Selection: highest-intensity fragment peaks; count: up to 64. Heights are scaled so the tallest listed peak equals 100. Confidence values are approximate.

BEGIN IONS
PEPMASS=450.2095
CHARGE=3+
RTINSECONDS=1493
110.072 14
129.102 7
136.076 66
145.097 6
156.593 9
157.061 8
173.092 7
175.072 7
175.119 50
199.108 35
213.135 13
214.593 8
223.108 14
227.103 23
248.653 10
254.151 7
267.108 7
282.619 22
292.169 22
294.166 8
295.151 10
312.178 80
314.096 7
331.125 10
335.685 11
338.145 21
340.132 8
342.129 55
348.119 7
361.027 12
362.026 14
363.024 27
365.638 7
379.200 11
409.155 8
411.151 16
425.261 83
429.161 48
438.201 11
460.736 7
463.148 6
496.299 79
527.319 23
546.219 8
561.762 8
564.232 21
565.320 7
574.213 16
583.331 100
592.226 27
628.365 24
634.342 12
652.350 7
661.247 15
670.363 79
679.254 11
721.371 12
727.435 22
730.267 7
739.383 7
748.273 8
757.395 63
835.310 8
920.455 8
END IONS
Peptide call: PEDSYSSSAIHR (firm)
Error: +0.9 ppm; Explained intensity: 76%; Cleavages seen: 10 of 11; Neutral mass: 1347.607 Da
What each peak is: immonium H = 110.072; immonium Y = 136.076; y2(2+) = 156.593; int SS-H2O = 157.061; int SS = 175.072; y1 = 175.119; a2 = 199.108; y3(2+) = 213.135; b2 = 227.103; y4(2+) = 248.653; y5(2+) = 292.169; y2-H2O = 294.166; y2-NH3 = 295.151; y2 = 312.178; y6(2+) = 335.685; b3 = 342.129; y7(2+) = 379.200; b4-H2O = 411.151; y3 = 425.261; b4 = 429.161; y8(2+) = 460.736; y4 = 496.299; y10(2+) = 561.762; a5 = 564.232; y5-H2O = 565.320; b5-H2O = 574.213; y5 = 583.331; b5 = 592.226; y6-H2O = 652.350; b6-H2O = 661.247; y6 = 670.363; b6 = 679.254; y7-H2O = 739.383; b7-H2O = 748.273; y7 = 757.395; b8-H2O = 835.310; y8 = 920.455

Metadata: Species: Homo sapiens. Acquired with HCD fragmentation.